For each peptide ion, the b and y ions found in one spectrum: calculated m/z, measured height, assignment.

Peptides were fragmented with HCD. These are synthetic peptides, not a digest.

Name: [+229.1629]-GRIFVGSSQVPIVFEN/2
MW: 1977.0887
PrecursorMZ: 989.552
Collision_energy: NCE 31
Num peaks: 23
133.061 2 y1
262.103 5 y2
409.172 9 y3
443.293 3 b2
508.240 5 y4
556.377 2 b3
581.333 41 b9²⁺
630.867 100 b10²⁺
679.393 39 b11²⁺
703.445 3 b4
718.377 26 y6
735.935 98 b12²⁺
785.469 91 b13²⁺
802.514 5 b5
817.445 2 y7
859.004 26 b14²⁺
923.525 25 b15²⁺
946.567 2 b7
1033.599 2 b8
1161.658 10 b9
1260.726 39 b10
1470.863 4 b12
1569.931 3 b13

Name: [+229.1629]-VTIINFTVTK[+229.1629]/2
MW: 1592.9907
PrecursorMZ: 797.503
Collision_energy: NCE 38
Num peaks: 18
329.239 83 b1
376.276 62 y1
430.286 100 b2
477.323 71 y2
543.370 87 b3
576.392 33 y3
656.454 49 b4
677.440 40 y4
770.497 40 b5
824.508 29 y5
917.566 16 b6
938.551 43 y6
1018.613 15 b7
1051.635 24 y7
1117.682 7 b8
1164.719 9 y8
1218.729 4 b9
1265.767 20 y9

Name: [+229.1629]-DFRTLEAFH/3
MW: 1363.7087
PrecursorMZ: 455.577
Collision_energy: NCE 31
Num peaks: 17
156.077 100 y1
303.145 7 y2
324.687 5 b3²⁺
345.197 64 b1
374.182 4 y3
375.211 2 b4²⁺
431.753 2 b5²⁺
492.266 2 b2
496.274 37 b6²⁺
503.225 3 y4
510.767 58 y8²⁺
531.793 63 b7²⁺
605.327 82 b8²⁺
616.309 2 y5
717.357 2 y6
991.541 1 b6
1062.578 6 b7

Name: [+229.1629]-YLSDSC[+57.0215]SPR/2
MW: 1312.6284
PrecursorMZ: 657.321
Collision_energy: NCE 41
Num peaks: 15
175.119 34 y1
272.172 32 y2
359.204 12 y3
393.234 53 b1
506.318 27 b2
519.234 6 y4
593.350 16 b3
606.266 100 y5
708.377 68 b4
721.293 7 y6
795.409 22 b5
808.325 14 y7
921.409 18 y8
955.439 11 b6
1042.471 6 b7

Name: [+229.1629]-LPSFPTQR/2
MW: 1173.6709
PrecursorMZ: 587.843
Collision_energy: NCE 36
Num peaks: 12
175.119 16 y1
303.178 2 y2
343.254 42 b1
440.307 1 b2
501.278 10 y4
527.339 10 b3
648.346 4 y5
674.407 26 b4
735.378 6 y6
832.431 100 y7
872.508 4 b6
1000.567 4 b7

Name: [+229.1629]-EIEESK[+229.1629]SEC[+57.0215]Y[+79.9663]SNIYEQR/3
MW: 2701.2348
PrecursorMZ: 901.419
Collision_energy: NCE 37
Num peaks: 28
175.119 59 y1
303.178 100 y2
359.213 64 b1
432.220 22 y3
472.297 36 b2
587.840 37 b6²⁺
595.283 32 y4
601.339 30 b3
631.356 12 b7²⁺
695.877 37 b8²⁺
708.367 10 y5
730.382 34 b4
775.892 22 b9²⁺
817.414 12 b5
822.410 10 y6
897.407 11 b10²⁺
909.442 14 y7
940.923 7 b11²⁺
943.421 8 y12²⁺
986.937 11 y13²⁺
997.945 57 b12²⁺
1054.487 17 b13²⁺
1136.018 6 b14²⁺
1152.472 7 y8
1172.522 9 y16²⁺
1200.540 10 b15²⁺
1264.569 18 b16²⁺
1528.577 12 y11

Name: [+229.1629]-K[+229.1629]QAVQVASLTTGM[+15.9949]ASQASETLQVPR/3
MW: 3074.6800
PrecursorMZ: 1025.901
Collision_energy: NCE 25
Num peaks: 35
272.172 100 y2
371.240 43 y3
499.299 21 y4
556.863 14 b6²⁺
592.382 29 b7²⁺
612.383 14 y5
635.898 21 b8²⁺
692.440 29 b9²⁺
713.430 14 y6
742.964 57 b10²⁺
793.488 36 b11²⁺
796.391 7 y15²⁺
821.998 21 b12²⁺
842.473 7 y7
895.516 43 b13²⁺
929.505 36 y8
931.034 64 b14²⁺
974.551 29 b15²⁺
1000.542 29 y9
1038.580 36 b16²⁺
1074.098 43 b17²⁺
1117.614 14 b18²⁺
1128.601 21 y10
1182.136 29 b19²⁺
1183.756 7 b7
1215.633 43 y11
1232.660 21 b20²⁺
1286.670 21 y12
1289.202 21 b21²⁺
1353.231 43 b22²⁺
1383.872 7 b9
1402.765 79 b23²⁺
1490.727 21 y14
1591.774 14 y15
1692.822 14 y16

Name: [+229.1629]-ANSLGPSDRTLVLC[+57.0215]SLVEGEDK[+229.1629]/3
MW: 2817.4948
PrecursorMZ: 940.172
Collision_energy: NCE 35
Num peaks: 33
301.207 22 b1
376.276 100 y1
415.250 11 b2
491.303 17 y2
502.282 17 b3
564.304 6 b9²⁺
615.366 17 b4
620.345 6 y3
671.370 11 b11²⁺
672.388 17 b5
677.367 39 y4
720.904 17 b12²⁺
777.446 11 b13²⁺
806.409 39 y5
857.461 17 b14²⁺
900.977 28 b15²⁺
905.478 28 y6
924.509 33 y14²⁺
957.519 28 b16²⁺
971.500 22 b8
1007.054 22 b17²⁺
1018.562 11 y7
1071.575 22 b18²⁺
1100.086 6 b19²⁺
1102.575 17 y18²⁺
1105.594 11 y8
1159.117 11 y19²⁺
1164.607 11 b20²⁺
1202.633 11 y20²⁺
1222.120 33 b21²⁺
1259.655 11 y21²⁺
1265.625 17 y9
1378.708 11 y10

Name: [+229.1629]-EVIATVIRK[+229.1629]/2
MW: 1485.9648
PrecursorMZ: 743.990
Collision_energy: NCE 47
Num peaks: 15
359.213 100 b1
376.276 45 y1
458.281 56 b2
515.353 11 y7²⁺
532.377 3 y2
571.365 27 b3
642.402 25 b4
645.461 3 y3
743.450 16 b5
842.518 6 b6
845.577 3 y5
916.614 6 y6
955.603 4 b7
1029.698 4 y7
1128.767 5 y8

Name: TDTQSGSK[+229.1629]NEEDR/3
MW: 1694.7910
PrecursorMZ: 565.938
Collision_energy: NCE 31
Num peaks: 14
175.119 13 y1
217.082 29 b2
290.146 7 y2
318.130 6 b3
419.188 4 y3
510.270 3 y6²⁺
548.231 4 y4
553.786 8 y7²⁺
574.791 3 b9²⁺
582.296 35 y8²⁺
625.812 100 y9²⁺
689.842 35 y10²⁺
740.365 60 y11²⁺
797.879 10 y12²⁺

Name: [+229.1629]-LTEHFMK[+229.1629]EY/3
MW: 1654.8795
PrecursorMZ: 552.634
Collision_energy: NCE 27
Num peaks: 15
182.081 1 y1
343.254 1 b1
355.705 100 b4²⁺
429.240 47 b5²⁺
444.302 2 b2
473.749 10 y5²⁺
494.760 14 b6²⁺
542.278 12 y6²⁺
573.345 65 b3
668.382 41 y3
673.389 4 b7²⁺
710.403 39 b4
799.422 53 y4
857.472 1 b5
946.491 31 y5